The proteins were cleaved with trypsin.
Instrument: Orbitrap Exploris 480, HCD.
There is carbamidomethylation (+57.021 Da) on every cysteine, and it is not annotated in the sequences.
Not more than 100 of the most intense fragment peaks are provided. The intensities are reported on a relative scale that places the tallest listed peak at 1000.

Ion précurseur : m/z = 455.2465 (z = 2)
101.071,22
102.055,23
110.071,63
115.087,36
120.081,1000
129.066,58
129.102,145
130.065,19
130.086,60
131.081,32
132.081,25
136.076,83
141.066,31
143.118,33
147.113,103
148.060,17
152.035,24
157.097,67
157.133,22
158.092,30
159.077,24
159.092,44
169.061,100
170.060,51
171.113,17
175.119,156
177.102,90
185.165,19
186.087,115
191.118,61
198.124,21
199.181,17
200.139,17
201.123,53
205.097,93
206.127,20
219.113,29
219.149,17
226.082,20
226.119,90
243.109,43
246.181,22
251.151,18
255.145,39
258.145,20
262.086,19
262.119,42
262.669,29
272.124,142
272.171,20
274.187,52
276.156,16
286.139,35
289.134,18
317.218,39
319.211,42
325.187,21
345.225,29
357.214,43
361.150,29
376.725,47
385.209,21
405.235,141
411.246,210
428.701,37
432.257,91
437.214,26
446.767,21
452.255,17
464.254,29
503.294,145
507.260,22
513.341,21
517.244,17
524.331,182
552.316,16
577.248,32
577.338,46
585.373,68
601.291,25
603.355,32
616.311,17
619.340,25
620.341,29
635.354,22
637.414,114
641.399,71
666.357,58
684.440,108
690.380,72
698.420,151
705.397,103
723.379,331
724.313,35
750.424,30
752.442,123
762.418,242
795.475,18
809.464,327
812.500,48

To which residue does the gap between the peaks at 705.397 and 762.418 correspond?
Peak-to-peak difference 57.021; matches glycine (G), residue mass 57.021.

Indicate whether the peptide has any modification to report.
Yes. Reportable: oxidation on M6.

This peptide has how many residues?
It has 9 residues.

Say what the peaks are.
imm. F (120.08), y1-H2O (129.10), y1-NH3 (130.09), y1 (147.11), a2 (177.10), int(GGA) (186.09), b2 (205.10), y2 (246.18), b3 (262.12), y3 (317.22), y4 (464.25), y5-CH4SO (513.34), y5 (577.34), y7-CH4SO (641.40), y8-CH4SO (698.42), y7 (705.40), y8 (762.42)

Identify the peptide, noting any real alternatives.
  FGGALM[+15.9949]AVK: 99%
Further peaks fit a co-eluting peptide: VGDLLHVR/2 at m/z 454.77, with b2 (157.10), y1 (175.12), b3 (272.12), y2 (274.19), b4 (385.21), y3 (411.25), y4 (524.33), b6 (635.35), y5 (637.41), y6 (752.44), y7 (809.46)